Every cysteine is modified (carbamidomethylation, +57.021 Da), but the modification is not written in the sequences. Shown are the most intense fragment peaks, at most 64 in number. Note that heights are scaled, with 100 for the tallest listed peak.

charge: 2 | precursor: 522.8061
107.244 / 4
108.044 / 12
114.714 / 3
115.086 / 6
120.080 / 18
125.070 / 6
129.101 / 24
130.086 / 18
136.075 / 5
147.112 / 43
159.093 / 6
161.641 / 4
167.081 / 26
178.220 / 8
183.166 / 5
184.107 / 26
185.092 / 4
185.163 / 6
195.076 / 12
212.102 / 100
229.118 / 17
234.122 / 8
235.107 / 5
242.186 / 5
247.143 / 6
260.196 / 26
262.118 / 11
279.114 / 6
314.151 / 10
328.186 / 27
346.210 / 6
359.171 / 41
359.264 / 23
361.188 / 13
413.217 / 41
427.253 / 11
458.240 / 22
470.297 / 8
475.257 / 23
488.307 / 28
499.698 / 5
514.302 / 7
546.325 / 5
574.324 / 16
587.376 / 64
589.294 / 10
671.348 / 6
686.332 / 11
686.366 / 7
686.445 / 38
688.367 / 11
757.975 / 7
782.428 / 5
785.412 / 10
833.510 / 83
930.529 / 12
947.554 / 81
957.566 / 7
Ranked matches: {"PNFVVEVIK": "99%"}
Mods: none
Molecular formula: C50H81N11O13
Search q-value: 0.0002
Termini: one end was not made by the enzyme
Peak annotations: 147.112 -> y1, 260.196 -> y2, 359.264 -> y3, 488.307 -> y4, 587.376 -> y5, 686.445 -> y6, 833.510 -> y7, 947.554 -> y8, 212.102 -> b2, 359.171 -> b3, 458.240 -> b4, 785.412 -> b7, 129.101 -> y1-H2O, 130.086 -> y1-NH3, 242.186 -> y2-H2O, 470.297 -> y4-H2O, 930.529 -> y8-NH3, 195.076 -> b2-NH3, 184.107 -> a2, 229.118 -> int(VE), 234.122 -> int(NF-CO), 247.143 -> int(FV), 262.118 -> int(NF), 328.186 -> int(VVE), 346.210 -> int(FVV), 361.188 -> int(NFV), 427.253 -> int(VVEV), 475.257 -> int(FVVE), 120.080 -> immonium F

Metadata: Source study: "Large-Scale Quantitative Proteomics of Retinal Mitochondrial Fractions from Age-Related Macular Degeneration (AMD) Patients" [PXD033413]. Sample species: Homo sapiens. Conditions of this sample: material: retinal pigment epithelium, organelle-enriched fraction; clinical group: early AMD (Minnesota Grading System stage 2). Digested with trypsin. Run on Orbitrap Fusion Lumos.